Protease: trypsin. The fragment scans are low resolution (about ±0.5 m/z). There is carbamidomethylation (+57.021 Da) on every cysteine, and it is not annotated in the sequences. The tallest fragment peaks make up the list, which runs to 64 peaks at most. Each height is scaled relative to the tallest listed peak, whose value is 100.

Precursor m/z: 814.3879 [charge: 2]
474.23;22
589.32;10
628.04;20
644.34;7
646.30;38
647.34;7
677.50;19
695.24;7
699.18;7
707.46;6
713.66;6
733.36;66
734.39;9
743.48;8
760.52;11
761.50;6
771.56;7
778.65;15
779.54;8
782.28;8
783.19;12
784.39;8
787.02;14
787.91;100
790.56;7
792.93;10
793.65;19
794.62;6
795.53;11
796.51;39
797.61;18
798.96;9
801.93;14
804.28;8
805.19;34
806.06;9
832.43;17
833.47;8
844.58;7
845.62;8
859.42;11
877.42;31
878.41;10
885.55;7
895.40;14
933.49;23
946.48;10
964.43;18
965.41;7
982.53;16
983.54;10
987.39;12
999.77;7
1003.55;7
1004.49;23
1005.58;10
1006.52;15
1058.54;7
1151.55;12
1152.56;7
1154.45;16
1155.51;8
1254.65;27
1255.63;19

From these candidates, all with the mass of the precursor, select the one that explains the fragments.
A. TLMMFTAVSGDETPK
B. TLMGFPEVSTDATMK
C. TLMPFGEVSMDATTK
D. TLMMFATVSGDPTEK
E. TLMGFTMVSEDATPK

Candidate D, TLMMFATVSGDPTEK. How many b and y ions does each candidate match? 12 for A, 2 for B, 2 for C, 14 for D and 2 for E.

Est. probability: 99%
Fragment annotation:
y4: 474.23
y5: 589.32
y6: 646.30
y6 13C: 647.34
b6: 695.24
y13++: 707.46
y7: 733.36
y7 13C: 734.39
b7: 796.51
b7 13C: 797.61
precursor-H2O++: 805.19
y8: 832.43
y8 13C: 833.47
b8-H2O: 877.42
b8-H2O 13C: 878.41
b8: 895.40
y9: 933.49
b9-H2O: 964.43
b9-H2O 13C: 965.41
b9: 982.53
b9 13C: 983.54
y10: 1004.49
y10 13C: 1005.58
y11: 1151.55
y11 13C: 1152.56
b11: 1154.45
b11 13C: 1155.51